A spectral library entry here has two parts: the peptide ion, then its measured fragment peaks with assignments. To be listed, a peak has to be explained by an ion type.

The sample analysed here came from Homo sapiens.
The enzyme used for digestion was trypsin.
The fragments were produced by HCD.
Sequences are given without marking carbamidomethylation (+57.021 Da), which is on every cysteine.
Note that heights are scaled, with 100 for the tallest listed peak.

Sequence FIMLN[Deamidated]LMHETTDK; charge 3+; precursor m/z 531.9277
120.081 / 50 <imm(F)>; 129.102 / 4 <y1-18>; 130.087 / 3 <y1-17>; 147.113 / 5 <y1>; 217.137 / 23 <int(IM-28)>
229.119 / 2 <int(LN[Deamidated])>; 233.165 / 100 <a2>; 245.132 / 10 <int(IM)>; 261.160 / 24 <b2>; 262.139 / 3 <y2>
342.203 / 2 <int(LN[Deamidated]L)>; 360.159 / 13 <int(MLN[Deamidated])>; 363.188 / 3 <y3>; 392.202 / 2 <b3>; 464.235 / 6 <y4>
473.243 / 4 <int(IMLN[Deamidated])>; 487.735 / 3 <y8^2>; 545.248 / 6 <y9^2>; 575.266 / 2 <y5-18>; 593.278 / 6 <y5>
601.791 / 7 <y10^2>; 658.306 / 2 <b11-17^2>; 666.818 / 6 <b11^2>; 667.312 / 34 <y11^2>; 712.323 / 2 <y6-18>
723.855 / 2 <y12^2>; 730.338 / 17 <y6>; 861.378 / 12 <y7>; 974.463 / 6 <y8>; 1089.490 / 12 <y9>
1202.577 / 3 <y10>
ID confidence: 99%

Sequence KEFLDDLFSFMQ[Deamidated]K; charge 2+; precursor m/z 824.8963
120.081 / 48 <imm(F)>; 129.102 / 100 <y1-18>; 130.086 / 17 <y1-17>; 147.112 / 21 <y1>; 233.164 / 7 <int(FL-28)>
240.134 / 50 <b2-18>; 241.117 / 13 <b2-17>; 258.144 / 56 <b2>; 261.159 / 7 <int(FL)>; 276.155 / 19 <y2>
344.145 / 6 <int(LDD)>; 387.202 / 14 <b3-18>; 405.214 / 7 <b3>; 407.195 / 26 <y3>; 491.212 / 7 <int(FLDD)>
554.264 / 21 <y4>; 633.324 / 13 <b5>; 641.294 / 36 <y5>; 748.349 / 11 <b6>; 788.356 / 27 <y6>
901.442 / 24 <y7>; 1016.475 / 24 <y8>; 1077.528 / 6 <b9-18>; 1095.545 / 15 <b9>; 1131.506 / 44 <y9>
1242.607 / 6 <b10>; 1244.584 / 27 <y10>; 1391.653 / 31 <y11>; 1502.678 / 6 <b12>
ID confidence: 99%